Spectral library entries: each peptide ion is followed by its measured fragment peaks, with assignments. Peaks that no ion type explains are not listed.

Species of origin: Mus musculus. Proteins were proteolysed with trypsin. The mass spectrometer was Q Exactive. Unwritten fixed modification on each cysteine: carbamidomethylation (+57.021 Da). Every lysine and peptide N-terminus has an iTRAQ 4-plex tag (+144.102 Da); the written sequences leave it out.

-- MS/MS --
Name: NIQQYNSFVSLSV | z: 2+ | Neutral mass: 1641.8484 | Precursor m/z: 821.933
# Ion m/z | Height | Ion
120.081 | 821 | immonium F
136.076 | 467 | immonium Y
145.109 | 692 | whole tag
187.108 | 120 | y_2-H2O
205.118 | 395 | y_2
259.152 | 265 | b_1
288.155 | 78 | SLS internal
344.241 | 113 | a_2
372.236 | 337 | b_2
472.299 | 119 | a_3
500.295 | 738 | b_3
600.357 | 107 | a_4
611.327 | 95 | b_4-NH3
628.354 | 999 | b_4
763.426 | 121 | a_5
791.418 | 508 | b_5
905.460 | 415 | b_6
964.497 | 58 | a_7
974.482 | 409 | b_7-H2O
992.492 | 342 | b_7
1111.565 | 65 | a_8
1121.550 | 136 | b_8-H2O
1139.556 | 84 | b_8
Confidence: high

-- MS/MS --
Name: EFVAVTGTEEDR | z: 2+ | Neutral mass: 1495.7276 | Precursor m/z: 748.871
# Ion m/z | Height | Ion
102.055 | 43 | immonium E
112.087 | 55 | immonium R-NH3
120.081 | 53 | immonium F
145.108 | 418 | whole tag
157.108 | 42 | y_1-H2O
158.092 | 106 | y_1-NH3
159.076 | 38 | TG internal
171.112 | 51 | VA internal
175.119 | 999 | y_1
217.082 | 36 | ED-CO internal
231.097 | 67 | TE internal
245.077 | 50 | ED internal
246.157 | 367 | a_1
247.144 | 37 | FV internal
273.119 | 80 | y_2-NH3
274.151 | 802 | b_1
290.146 | 317 | y_2
318.181 | 59 | FVA internal
356.106 | 37 | EED-H2O internal
374.119 | 54 | EED internal
393.226 | 121 | a_2
419.188 | 177 | y_3
421.220 | 721 | b_2
492.293 | 226 | a_3
520.289 | 592 | b_3
548.232 | 40 | y_4
591.326 | 470 | b_4
649.280 | 56 | y_5
689.275 | 42 | y_6-NH3
690.398 | 101 | b_5
706.300 | 198 | y_6
790.323 | 61 | y_7-NH3
807.348 | 411 | y_7
888.400 | 37 | y_8-H2O
906.416 | 357 | y_8
959.447 | 79 | y_9-H2O
977.454 | 704 | y_9
1076.531 | 257 | y_10
1223.600 | 346 | y_11
Confidence: high

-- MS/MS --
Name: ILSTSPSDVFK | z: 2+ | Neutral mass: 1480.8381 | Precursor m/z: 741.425
# Ion m/z | Height | Ion
120.081 | 193 | immonium F
145.109 | 876 | whole tag
157.097 | 47 | SP-CO internal
167.081 | 44 | SP-H2O internal
183.112 | 37 | LS-H2O internal
185.092 | 85 | SP internal
201.123 | 38 | LS internal
230.198 | 228 | a_1
258.193 | 375 | b_1
282.108 | 55 | PSD-H2O internal
291.215 | 999 | y_1
300.118 | 187 | PSD internal
371.277 | 162 | b_2
387.151 | 65 | SPSD internal
399.187 | 101 | PSDV internal
430.314 | 46 | a_3
438.283 | 697 | y_2
440.298 | 151 | b_3-H2O
458.309 | 129 | b_3
537.352 | 465 | y_3
541.347 | 91 | b_4-H2O
628.383 | 73 | b_5-H2O
646.387 | 51 | b_5
652.378 | 129 | y_4
739.414 | 76 | y_5
836.464 | 519 | y_6
905.489 | 39 | y_7-H2O
923.497 | 209 | y_7
945.496 | 76 | b_8
1024.542 | 125 | y_8
1093.561 | 48 | y_9-H2O
1111.575 | 191 | y_9
1224.662 | 129 | y_10
Confidence: high